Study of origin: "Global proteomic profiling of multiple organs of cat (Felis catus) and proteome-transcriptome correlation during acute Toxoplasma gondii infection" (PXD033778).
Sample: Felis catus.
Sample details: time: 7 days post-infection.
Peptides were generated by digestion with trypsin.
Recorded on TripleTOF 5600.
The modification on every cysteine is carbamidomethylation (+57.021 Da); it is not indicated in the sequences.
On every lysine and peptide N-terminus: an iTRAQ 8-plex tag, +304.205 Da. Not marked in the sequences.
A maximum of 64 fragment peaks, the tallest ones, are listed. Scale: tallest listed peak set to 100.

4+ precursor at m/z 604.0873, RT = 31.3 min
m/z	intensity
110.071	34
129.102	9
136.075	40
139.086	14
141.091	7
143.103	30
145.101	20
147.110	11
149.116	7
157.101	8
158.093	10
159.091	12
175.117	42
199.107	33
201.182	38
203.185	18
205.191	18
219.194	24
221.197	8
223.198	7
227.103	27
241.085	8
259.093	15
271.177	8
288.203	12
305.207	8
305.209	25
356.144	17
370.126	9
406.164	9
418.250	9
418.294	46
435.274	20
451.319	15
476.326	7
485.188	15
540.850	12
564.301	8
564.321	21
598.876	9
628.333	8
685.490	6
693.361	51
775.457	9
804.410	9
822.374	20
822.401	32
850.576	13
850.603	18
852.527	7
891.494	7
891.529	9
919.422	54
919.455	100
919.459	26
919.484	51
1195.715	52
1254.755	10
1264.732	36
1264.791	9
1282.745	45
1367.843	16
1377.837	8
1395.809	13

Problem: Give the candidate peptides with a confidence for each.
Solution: LKTEDSLVPEEEFLR (confident)

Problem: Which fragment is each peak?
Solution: y1-NH3 = 158.093, y1 = 175.117, internal PE-CO = 199.107, internal PE = 227.103, internal EE-H2O = 241.085, internal EE = 259.093, y2-NH3 = 271.177, y2 = 288.203, internal PEE = 356.144, internal EEF = 406.164, y3-NH3 = 418.250, b1 = 418.294, y3 = 435.274, b3 2+ = 476.326, internal PEEE = 485.188, b4 2+ = 540.850, y4 = 564.321, y5 = 693.361, y6 = 822.401, b2 = 850.603, y7 = 919.455, b5 = 1195.715, a6 = 1254.755, b6-H2O = 1264.732, b6 = 1282.745, a7 = 1367.843, b7-H2O = 1377.837, b7 = 1395.809